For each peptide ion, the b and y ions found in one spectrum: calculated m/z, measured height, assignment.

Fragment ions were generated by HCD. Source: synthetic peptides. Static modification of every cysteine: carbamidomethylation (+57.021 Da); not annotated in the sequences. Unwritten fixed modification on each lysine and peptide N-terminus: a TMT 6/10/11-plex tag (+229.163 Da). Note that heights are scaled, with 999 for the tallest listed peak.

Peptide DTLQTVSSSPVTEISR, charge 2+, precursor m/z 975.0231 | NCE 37
175.119 : 180 <y1>
262.151 : 50 <y2>
345.197 : 250 <b1>
375.235 : 120 <y3>
446.245 : 260 <b2>
504.278 : 30 <y4>
559.329 : 220 <b3>
605.325 : 40 <y5>
687.387 : 260 <b4>
704.394 : 20 <y6>
788.435 : 190 <b5>
801.446 : 130 <y7>
887.504 : 130 <b6>
888.479 : 100 <y8>
974.536 : 599 <b7>
975.511 : 999 <y9>
1061.568 : 40 <b8>
1062.543 : 240 <y10>
1148.600 : 100 <b9>
1161.611 : 130 <y11>
1245.652 : 10 <b10>
1262.659 : 200 <y12>
1344.721 : 30 <b11>
1390.717 : 130 <y13>
1445.769 : 10 <b12>
1503.801 : 70 <y14>
1574.811 : 20 <b13>
1604.849 : 100 <y15>
1774.927 : 10 <b15>

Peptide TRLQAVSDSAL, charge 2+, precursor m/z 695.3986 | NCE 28
132.102 : 40 <y1>
203.139 : 60 <y2>
290.171 : 20 <y3>
400.253 : 20 <b5^2>
449.787 : 90 <b6^2>
487.319 : 10 <b2>
492.230 : 20 <y5>
493.303 : 40 <b7^2>
550.817 : 999 <b8^2>
594.333 : 420 <b9^2>
629.851 : 709 <b10^2>
728.462 : 20 <b4>
799.499 : 20 <b5>
898.567 : 50 <b6>
985.599 : 10 <b7>
1100.626 : 40 <b8>
1187.658 : 20 <b9>
1258.695 : 20 <b10>

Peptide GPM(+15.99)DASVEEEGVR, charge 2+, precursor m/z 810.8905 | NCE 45
175.119 : 999 <y1>
274.187 : 60 <y2>
287.192 : 509 <b1>
331.209 : 799 <y3>
384.244 : 50 <b2>
460.251 : 430 <y4>
531.280 : 20 <b3>
589.294 : 280 <y5>
646.307 : 80 <b4>
717.344 : 30 <b5>
718.337 : 60 <y6>
804.376 : 40 <b6>
817.405 : 130 <y7>
903.444 : 20 <b7>
904.437 : 70 <y8>
975.474 : 410 <y9>
1090.501 : 80 <y10>

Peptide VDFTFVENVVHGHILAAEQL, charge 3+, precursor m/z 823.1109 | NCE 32
132.102 : 100 <y1>
260.160 : 280 <y2>
329.239 : 100 <b1>
444.266 : 150 <b2>
692.382 : 360 <b4>
757.445 : 110 <y7>
758.904 : 130 <b11^2>
787.414 : 260 <b12^2>
839.450 : 370 <b5>
855.944 : 999 <b13^2>
912.486 : 719 <b14^2>
938.518 : 220 <b6>
969.028 : 719 <b15^2>
1004.546 : 569 <b16^2>
1040.065 : 490 <b17^2>
1067.561 : 120 <b7>
1104.586 : 659 <b18^2>
1181.604 : 260 <b8>
1280.672 : 150 <b9>
1379.741 : 170 <b10>

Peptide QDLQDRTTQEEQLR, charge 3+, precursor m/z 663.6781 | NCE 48
175.119 : 999 <y1>
288.203 : 120 <y2>
358.229 : 280 <b1>
416.262 : 180 <y3>
473.256 : 959 <b2>
493.267 : 50 <b6^2>
543.791 : 10 <b7^2>
545.304 : 140 <y4>
580.805 : 70 <y9^2>
586.340 : 180 <b3>
594.315 : 30 <b8^2>
638.318 : 20 <y10^2>
658.344 : 60 <b9^2>
674.347 : 80 <y5>
714.398 : 80 <b4>
722.865 : 40 <b10^2>
758.889 : 30 <y12^2>
787.386 : 30 <b11^2>
802.405 : 50 <y6>
829.425 : 100 <b5>
851.416 : 10 <b12^2>
903.453 : 60 <y7>
1004.501 : 70 <y8>

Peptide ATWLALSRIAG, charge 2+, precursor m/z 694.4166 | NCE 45
301.207 : 739 <b1>
402.255 : 629 <b2>
416.262 : 130 <y4>
503.294 : 100 <y5>
544.317 : 140 <y10^2>
588.334 : 999 <b3>
616.378 : 70 <y6>
687.415 : 240 <y7>
701.418 : 929 <b4>
772.456 : 929 <b5>
800.499 : 150 <y8>
885.540 : 140 <b6>
972.572 : 100 <b7>
986.578 : 140 <y9>
1087.626 : 120 <y10>

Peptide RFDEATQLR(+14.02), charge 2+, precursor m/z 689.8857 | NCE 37
189.135 : 999 <y1>
302.219 : 60 <y2>
386.271 : 230 <b1>
389.208 : 50 <b4^2>
430.277 : 30 <y3>
475.251 : 70 <b6^2>
539.280 : 280 <b7^2>
595.822 : 110 <b8^2>
602.362 : 140 <y5>
648.367 : 480 <b3>
731.405 : 440 <y6>
777.409 : 110 <b4>
846.432 : 80 <y7>
848.446 : 50 <b5>
949.494 : 70 <b6>
993.500 : 270 <y8>
1077.553 : 200 <b7>
1190.637 : 100 <b8>

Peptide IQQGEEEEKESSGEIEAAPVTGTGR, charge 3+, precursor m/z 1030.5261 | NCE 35
175.119 : 410 <y1>
232.140 : 70 <y2>
343.254 : 889 <b1>
390.210 : 240 <y4>
471.313 : 599 <b2>
491.257 : 230 <y5>
590.326 : 90 <y6>
599.371 : 310 <b3>
656.393 : 120 <b4>
687.378 : 999 <y7>
758.416 : 340 <y8>
765.414 : 280 <b9^2>
785.435 : 240 <b5>
829.453 : 709 <y9>
829.935 : 440 <b10^2>
873.452 : 250 <b11^2>
914.478 : 200 <b6>
916.968 : 120 <b12^2>
958.495 : 480 <y10>
959.508 : 529 <y17^2>
1010.000 : 599 <b14^2>
1024.029 : 200 <y18^2>
1043.521 : 300 <b7>
1066.542 : 230 <b15^2>
1071.579 : 470 <y11>
1131.063 : 490 <b16^2>
1153.072 : 170 <y20^2>
1172.563 : 300 <b8>
1200.622 : 110 <y12>
1202.100 : 460 <b18^2>
1246.104 : 310 <y22^2>
1257.643 : 390 <y13>
1344.675 : 310 <y14>
1374.162 : 160 <y24^2>
1431.707 : 739 <y15>
1458.230 : 180 <b24^2>
1560.750 : 210 <y16>

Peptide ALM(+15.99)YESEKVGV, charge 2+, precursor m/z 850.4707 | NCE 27
301.207 : 260 <b1>
414.291 : 240 <b2>
561.327 : 120 <b3>
631.434 : 190 <y4>
713.886 : 460 <b8^2>
724.390 : 60 <b4>
763.420 : 999 <b9^2>
791.931 : 270 <b10^2>
847.509 : 210 <y6>
853.433 : 190 <b5>
976.551 : 80 <y7>
1069.507 : 70 <b7>
1139.615 : 100 <y8>
1286.650 : 80 <y9>
1399.734 : 70 <y10>